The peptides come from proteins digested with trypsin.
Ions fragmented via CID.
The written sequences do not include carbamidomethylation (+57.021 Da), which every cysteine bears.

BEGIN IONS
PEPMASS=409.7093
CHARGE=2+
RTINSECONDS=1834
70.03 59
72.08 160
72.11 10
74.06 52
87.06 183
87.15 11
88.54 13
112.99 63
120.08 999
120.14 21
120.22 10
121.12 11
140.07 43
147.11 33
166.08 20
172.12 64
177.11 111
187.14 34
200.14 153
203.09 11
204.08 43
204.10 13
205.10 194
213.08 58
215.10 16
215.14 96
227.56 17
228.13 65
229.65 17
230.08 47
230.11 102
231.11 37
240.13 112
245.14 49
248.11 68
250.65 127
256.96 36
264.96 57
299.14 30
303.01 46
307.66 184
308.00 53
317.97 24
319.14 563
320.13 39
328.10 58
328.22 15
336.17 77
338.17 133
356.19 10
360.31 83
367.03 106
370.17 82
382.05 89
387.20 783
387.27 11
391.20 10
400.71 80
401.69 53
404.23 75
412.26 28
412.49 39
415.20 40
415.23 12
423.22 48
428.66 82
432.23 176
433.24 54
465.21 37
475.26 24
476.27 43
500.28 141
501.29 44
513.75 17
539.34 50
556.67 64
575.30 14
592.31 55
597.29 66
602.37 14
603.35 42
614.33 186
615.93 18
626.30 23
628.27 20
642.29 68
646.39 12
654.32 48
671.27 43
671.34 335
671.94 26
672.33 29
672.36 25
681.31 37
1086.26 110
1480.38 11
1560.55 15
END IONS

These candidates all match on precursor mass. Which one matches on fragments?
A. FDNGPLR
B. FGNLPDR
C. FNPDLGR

Select B (FGNLPDR). b and y ions matched: 2 for A, 9 for B and 2 for C.

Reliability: 90%
Interpreted peaks: 387.20 -> y3, 500.28 -> y4, 614.33 -> y5, 307.66 -> y5 2+, 671.34 -> y6, 336.17 -> y6 2+, 205.10 -> b2, 319.14 -> b3, 432.23 -> b4, 370.17 -> y3-NH3, 654.32 -> y6-NH3, 415.20 -> b4-NH3, 626.30 -> b6-H2O, 404.23 -> a4, 400.71 -> p-H2O 2+, 200.14 -> int. NL-CO, 228.13 -> int. NL, 87.06 -> Imm-N, 120.08 -> Imm-F